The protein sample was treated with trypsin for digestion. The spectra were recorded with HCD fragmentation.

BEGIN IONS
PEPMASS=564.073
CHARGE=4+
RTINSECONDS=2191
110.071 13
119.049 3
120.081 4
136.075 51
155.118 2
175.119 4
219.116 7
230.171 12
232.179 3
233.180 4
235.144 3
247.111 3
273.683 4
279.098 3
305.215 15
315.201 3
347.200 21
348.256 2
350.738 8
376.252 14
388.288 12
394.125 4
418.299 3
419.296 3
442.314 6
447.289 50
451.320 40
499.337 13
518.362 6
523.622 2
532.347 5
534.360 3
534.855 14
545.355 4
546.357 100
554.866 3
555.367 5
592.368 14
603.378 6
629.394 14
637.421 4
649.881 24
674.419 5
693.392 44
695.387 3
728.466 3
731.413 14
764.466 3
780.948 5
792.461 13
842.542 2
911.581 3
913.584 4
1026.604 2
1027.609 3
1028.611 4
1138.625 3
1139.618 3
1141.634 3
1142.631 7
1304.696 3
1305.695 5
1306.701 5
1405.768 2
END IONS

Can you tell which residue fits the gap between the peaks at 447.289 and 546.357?
It works out to 99.068, which fits valine (V) (residue mass 99.068).

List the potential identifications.
[+304.2071]-AAVM[+15.9949]VYDDANK[+304.2071]K[+304.2071]
ID confidence: firm

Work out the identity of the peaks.
y1 451.320
y2^2+ 442.314
y3^2+ 499.337
y4^2+ 534.855
y5^2+ 592.368
y6^2+ 649.881
y7^2+ 731.413
y8^2+ 780.948
b1 376.252
b2 447.289
b3 546.357
b4 693.392
b5 792.461
b4-CH4SO 629.394
b5-CH4SO 728.466
a1 348.256
a2 419.296
a3 518.362
a5 764.466
int. VM[+15.9949]-CO 219.116
int. VM[+15.9949] 247.111
int. YD 279.098
int. YDD 394.125
immonium Y 136.075
intact tag 305.215

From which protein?
Protein enabled homolog (ENAH, Q8N8S7), residues 11 to 22.

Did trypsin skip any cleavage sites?
1 found, after K11.